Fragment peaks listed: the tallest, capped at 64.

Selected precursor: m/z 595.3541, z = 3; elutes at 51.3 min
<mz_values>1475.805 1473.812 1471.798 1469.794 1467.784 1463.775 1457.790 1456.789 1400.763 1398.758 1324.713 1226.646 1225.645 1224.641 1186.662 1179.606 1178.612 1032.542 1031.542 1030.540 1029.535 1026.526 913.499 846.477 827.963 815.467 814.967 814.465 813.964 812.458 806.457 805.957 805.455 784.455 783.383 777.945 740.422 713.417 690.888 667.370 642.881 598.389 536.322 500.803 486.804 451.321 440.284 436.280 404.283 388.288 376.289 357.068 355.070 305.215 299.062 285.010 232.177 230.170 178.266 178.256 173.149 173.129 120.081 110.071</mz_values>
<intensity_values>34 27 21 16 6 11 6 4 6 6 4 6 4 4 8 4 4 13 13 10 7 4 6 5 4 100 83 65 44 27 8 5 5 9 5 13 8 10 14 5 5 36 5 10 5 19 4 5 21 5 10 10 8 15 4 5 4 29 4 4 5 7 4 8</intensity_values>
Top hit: [+304.2071]-VINQQLADFK[+304.2071] 0.90
Theoretical neutral mass: 1783.0489 Da
Precursor error: -4.7 ppm
Bonds covered: 5 of 9
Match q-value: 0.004
Protein match: Microtubule-actin cross-linking factor 1, isoforms 1/2/3/4 (Macf1, Q9QXZ0)
Observed mass: 1783.040 Da
Specificity: one end was not made by the enzyme
Order not shown by the fragments: I2-L6
Peaks accounted for:
598.389 y2
404.283 b1
451.321 y1
305.215 cleaved tag
690.888 y9^2+
376.289 a1
713.417 y3
784.455 y4
120.081 imm(F)

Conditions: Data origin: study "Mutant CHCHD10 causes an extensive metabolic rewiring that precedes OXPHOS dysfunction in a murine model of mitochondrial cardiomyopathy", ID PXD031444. This one is from Mus musculus. Conditions of this sample: material: heart. Digest: trypsin. Measured on Orbitrap Fusion Lumos (HCD).